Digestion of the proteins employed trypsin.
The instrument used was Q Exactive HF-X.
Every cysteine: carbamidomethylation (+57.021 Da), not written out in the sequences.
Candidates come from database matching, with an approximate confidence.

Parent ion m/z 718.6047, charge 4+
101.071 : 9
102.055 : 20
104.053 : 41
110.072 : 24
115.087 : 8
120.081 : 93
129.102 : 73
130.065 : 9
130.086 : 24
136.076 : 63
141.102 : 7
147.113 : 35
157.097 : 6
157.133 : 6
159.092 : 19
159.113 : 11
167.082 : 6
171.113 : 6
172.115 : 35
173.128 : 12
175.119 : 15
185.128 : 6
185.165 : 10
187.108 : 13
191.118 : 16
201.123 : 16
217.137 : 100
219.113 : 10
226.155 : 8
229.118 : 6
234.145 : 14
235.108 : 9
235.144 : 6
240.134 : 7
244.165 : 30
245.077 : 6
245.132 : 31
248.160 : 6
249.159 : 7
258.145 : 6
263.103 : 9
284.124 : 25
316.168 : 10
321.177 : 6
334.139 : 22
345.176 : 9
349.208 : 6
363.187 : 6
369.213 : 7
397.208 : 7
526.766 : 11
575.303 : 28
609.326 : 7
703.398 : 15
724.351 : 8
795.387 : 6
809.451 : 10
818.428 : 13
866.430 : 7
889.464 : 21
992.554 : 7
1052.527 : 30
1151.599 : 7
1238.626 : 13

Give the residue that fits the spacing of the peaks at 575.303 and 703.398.
The residue matching the gap of 128.095 is lysine (K), residue mass 128.095.

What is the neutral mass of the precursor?
In daltons, 2870.390, from (m/z − 1.00728) × 4.

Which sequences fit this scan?
1) MLAFDVNDEKNWGLSVYADKPETTK (0.99)

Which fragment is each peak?
102.06	imm E
104.05	imm M
120.08	imm F
129.10	y1-18
130.09	y1-17
136.08	imm Y
147.11	y1
157.13	internal LA-28
159.09	imm W
159.11	internal SV-28
171.11	internal GL
173.13	internal LS-28
185.13	internal LA
187.11	internal SV
191.12	internal AF-28
201.12	internal LS
217.14	a2
219.11	internal AF
226.16	internal KP
235.11	internal YA
240.13	internal EK-18
245.08	internal DE
245.13	b2
248.16	y2
258.15	internal EK
263.10	internal FD
316.17	b3
334.14	internal AFD
349.21	y3
526.77	y9(2+)
575.30	y5
703.40	y6
818.43	y7
889.46	y8
1052.53	y9
1151.60	y10
1238.63	y11

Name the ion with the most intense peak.
m/z 217.137 is a2: the first 2 residues (ML), charge 1+, minus CO.

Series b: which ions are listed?
b2 and b3.

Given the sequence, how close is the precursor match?
Compared with the calculated m/z (718.6022), the error amounts to +3.5 ppm.

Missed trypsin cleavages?
1 altogether: after K10.